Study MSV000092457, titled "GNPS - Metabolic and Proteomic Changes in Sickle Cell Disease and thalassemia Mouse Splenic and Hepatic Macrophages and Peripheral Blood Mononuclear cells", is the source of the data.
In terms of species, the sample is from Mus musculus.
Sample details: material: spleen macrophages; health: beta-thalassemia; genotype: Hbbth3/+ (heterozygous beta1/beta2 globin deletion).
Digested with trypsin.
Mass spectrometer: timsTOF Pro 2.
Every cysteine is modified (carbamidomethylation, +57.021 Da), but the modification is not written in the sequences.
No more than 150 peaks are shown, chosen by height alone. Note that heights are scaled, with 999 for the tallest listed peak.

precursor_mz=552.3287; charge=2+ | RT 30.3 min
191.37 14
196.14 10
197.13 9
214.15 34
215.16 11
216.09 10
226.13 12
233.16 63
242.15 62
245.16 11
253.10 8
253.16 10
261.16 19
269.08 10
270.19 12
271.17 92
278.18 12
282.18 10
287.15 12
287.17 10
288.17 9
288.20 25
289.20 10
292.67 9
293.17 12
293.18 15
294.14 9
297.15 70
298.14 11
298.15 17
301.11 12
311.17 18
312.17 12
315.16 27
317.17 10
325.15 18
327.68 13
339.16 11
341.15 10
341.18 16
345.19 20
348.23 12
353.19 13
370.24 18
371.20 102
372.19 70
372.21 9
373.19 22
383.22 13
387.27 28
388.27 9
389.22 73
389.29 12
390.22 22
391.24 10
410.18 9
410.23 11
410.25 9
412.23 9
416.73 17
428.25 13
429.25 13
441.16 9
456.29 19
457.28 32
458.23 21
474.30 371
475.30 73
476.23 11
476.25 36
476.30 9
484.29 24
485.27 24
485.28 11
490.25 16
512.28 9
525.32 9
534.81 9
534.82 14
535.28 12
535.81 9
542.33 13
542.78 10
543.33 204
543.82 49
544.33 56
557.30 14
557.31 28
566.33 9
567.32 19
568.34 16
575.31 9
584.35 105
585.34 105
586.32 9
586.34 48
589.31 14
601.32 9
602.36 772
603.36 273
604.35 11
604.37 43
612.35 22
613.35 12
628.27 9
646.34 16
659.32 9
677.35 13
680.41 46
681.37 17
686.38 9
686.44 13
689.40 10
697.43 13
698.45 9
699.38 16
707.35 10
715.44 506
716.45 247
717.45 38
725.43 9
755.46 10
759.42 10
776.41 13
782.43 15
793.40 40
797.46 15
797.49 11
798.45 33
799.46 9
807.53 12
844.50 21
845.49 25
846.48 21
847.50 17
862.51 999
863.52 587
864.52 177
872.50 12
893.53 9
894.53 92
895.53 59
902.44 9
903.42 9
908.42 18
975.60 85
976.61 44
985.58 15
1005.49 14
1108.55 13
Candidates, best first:
#1 QIFIQSVIR - 0.99
Formula: C51H86N14O13 | Bonds covered: 7 of 8 | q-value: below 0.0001 | From protein: Chitinase-like protein 3 (Chil3, O35744) | Location: 117-125 | Order taken from the database: I8-R9
Matched peaks:
mz,ion
288.20,y(2)
387.27,y(3)
474.30,y(4)
602.36,y(5)
715.44,y(6)
862.51,y(7)
975.60,y(8)
242.15,b(2)
389.22,b(3)
270.19,y(2)-H2O
271.17,y(2)-NH3
370.24,y(3)-NH3
456.29,y(4)-H2O
457.28,y(4)-NH3
584.35,y(5)-H2O
585.34,y(5)-NH3
292.67,y(5)-H2O^2+
293.17,y(5)-NH3^2+
697.43,y(6)-H2O
844.50,y(7)-H2O
845.49,y(7)-NH3
371.20,b(3)-H2O
372.19,b(3)-NH3
484.29,b(4)-H2O
485.27,b(4)-NH3
612.35,b(5)-H2O
699.38,b(6)-H2O
798.45,b(7)-H2O
214.15,a(2)
543.33,parent-H2O^2+
216.09,internal-QS
297.15,internal-QSV-H2O
315.16,internal-QSV
428.25,internal-IQSV
476.25,internal-FIQS
215.16,a(2) isotope
298.15,internal-QSV-H2O isotope
372.21,b(3)-H2O isotope
373.19,b(3)-NH3 isotope
388.27,y(3) isotope
390.22,b(3) isotope
475.30,y(4) isotope
476.30,y(4) 2nd isotope
543.82,parent-H2O^2+ isotope
544.33,parent-H2O^2+ 2nd isotope
586.34,y(5)-NH3 isotope
603.36,y(5) isotope
604.37,y(5) 2nd isotope
613.35,b(5)-H2O isotope
716.45,y(6) isotope
717.45,y(6) 2nd isotope
799.46,b(7)-H2O isotope
863.52,y(7) isotope
864.52,y(7) 2nd isotope
976.61,y(8) isotope